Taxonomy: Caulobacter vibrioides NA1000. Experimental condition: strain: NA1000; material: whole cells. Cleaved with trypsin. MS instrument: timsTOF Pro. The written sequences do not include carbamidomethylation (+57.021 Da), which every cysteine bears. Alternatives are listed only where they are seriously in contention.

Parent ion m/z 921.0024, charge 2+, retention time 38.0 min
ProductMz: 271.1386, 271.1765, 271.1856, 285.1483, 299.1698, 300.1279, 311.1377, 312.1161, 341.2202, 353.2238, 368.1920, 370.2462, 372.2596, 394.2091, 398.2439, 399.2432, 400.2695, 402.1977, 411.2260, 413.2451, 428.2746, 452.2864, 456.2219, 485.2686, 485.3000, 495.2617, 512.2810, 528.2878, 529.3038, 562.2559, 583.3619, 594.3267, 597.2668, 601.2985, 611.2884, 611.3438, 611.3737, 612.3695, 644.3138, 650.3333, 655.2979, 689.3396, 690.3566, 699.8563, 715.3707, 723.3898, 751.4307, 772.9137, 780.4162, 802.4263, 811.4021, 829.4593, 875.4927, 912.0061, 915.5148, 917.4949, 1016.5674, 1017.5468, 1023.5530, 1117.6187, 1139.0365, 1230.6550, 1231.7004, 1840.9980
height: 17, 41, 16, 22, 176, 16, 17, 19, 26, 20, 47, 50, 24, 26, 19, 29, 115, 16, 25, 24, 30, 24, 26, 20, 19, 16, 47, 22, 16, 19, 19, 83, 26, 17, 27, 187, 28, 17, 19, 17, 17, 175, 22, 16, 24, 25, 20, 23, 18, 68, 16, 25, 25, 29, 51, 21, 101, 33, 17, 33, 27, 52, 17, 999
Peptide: GGALVNVDVTLICERPK
Est. probability: 0.99
Monoisotopic mass: 1839.9877 Da
Mass error: +1.4 ppm
Share of listed intensity explained: 69%
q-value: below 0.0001
Protein match: Bifunctional enzyme IspD/IspF (ispDF, B8GW85)
Location: 312-328
Measured neutral mass: 1839.990 Da
Order taken from the database: G1-L4, D8-V9, R15-K17
Interpreted peaks: 400.27 y3 | 529.30 y4 | 689.34 y5 | 802.43 y6 | 915.51 y7 | 1016.57 y8 | 1230.66 y10 | 299.17 b4 | 398.24 b5 | 512.28 b6 | 611.34 b7 | 495.26 b6-NH3 | 594.33 b7-NH3 | 271.18 a4 | 370.25 a5 | 583.36 a7 | 912.01 parent-H2O++ | 1841.00 parent | 341.22 internal GALV